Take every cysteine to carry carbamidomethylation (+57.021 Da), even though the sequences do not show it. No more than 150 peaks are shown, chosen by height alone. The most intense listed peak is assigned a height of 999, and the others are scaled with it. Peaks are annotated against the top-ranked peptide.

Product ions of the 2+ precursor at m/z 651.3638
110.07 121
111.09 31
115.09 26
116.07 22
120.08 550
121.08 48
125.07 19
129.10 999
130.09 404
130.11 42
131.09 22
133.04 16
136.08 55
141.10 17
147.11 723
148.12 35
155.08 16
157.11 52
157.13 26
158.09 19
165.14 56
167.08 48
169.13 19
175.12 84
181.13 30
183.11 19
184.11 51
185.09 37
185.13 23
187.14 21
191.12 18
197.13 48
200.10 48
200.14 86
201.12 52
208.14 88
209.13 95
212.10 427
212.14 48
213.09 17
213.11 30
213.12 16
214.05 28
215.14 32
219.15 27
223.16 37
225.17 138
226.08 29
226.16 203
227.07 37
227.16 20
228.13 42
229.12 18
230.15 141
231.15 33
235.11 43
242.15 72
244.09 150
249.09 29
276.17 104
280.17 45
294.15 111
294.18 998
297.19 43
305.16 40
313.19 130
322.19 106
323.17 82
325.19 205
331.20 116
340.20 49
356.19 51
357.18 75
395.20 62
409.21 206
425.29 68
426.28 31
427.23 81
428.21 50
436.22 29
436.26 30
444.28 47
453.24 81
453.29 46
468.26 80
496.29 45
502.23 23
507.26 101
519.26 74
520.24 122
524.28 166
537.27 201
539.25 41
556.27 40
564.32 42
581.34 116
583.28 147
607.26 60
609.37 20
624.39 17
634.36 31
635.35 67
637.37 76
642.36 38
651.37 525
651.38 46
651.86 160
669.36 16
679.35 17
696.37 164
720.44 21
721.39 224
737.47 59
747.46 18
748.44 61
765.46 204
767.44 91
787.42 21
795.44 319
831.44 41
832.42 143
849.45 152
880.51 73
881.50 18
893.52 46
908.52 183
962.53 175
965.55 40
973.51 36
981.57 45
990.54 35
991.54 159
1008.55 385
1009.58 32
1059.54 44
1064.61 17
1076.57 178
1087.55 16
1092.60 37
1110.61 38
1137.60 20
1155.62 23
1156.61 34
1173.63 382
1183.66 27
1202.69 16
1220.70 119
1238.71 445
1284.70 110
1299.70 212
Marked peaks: imm. F at 120.08, imm. F isotope at 121.08, y1-H2O at 129.10, y1-NH3 at 130.09, y1-H2O isotope at 130.11, y1-NH3 isotope at 131.09, y1 at 147.11, y1 isotope at 148.12, internal AI-CO at 157.13, internal PN-CO at 184.11, internal AI at 185.13, internal QA at 200.10, internal NI-CO at 200.14, b2-H2O at 208.14, b2-NH3 at 209.13, internal PN at 212.10, internal PN isotope at 213.11, b2 at 226.16, b2 isotope at 227.16, internal NI at 228.13, internal IQ at 242.15, internal QD at 244.09, y2-H2O at 276.17, y2 at 294.18, internal IQA at 313.19, b3-H2O at 322.19, b3-NH3 at 323.17, internal PNI at 325.19, b3 at 340.20, internal NIQ at 356.19, internal IQD at 357.18, y3 at 409.21, internal NIQA at 427.23, internal AIQD at 428.21, b4-NH3 at 436.26, internal PNIQ at 453.24, y4-H2O at 519.26, y4-NH3 at 520.24, internal PNIQA at 524.28, y4 at 537.27, b5-NH3 at 564.32, b5 at 581.34, b6-NH3 at 635.35, internal PNIQAI at 637.37, parent-H2O++ at 642.36, y6 at 721.39, a7 at 737.47, b7-H2O at 747.46, b7-NH3 at 748.44, b7 at 765.46, y7-H2O at 831.44, y7-NH3 at 832.42, y7 at 849.45, b8 at 893.52, y8 at 962.53, b9-H2O at 990.54, b9 at 1008.55, y9-NH3 at 1059.54, y9 at 1076.57, b10-H2O at 1137.60, b10 at 1155.62, y10-NH3 at 1156.61, y10 at 1173.63
Best candidate: KPNIQAIQDFK [99%]
Mods: none
Cleavages seen: 9 of 10
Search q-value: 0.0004

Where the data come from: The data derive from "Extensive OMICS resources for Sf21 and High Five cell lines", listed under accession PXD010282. Organisms in this study: Spodoptera frugiperda and Trichoplusia ni. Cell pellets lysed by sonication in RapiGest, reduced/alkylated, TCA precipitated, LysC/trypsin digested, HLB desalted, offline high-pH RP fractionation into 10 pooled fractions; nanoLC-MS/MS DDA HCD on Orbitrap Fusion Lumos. Conditions of this sample: strain: Sf21; material: cells; extract: tryptic peptides, high pH reversed-phase prefractionated; method: MaxQuant Andromeda peak list, HCD FTMS. Proteolytic enzyme: trypsin. Peaks come from MaxQuant's processed lists, in which most multiply charged fragments are given as 1+.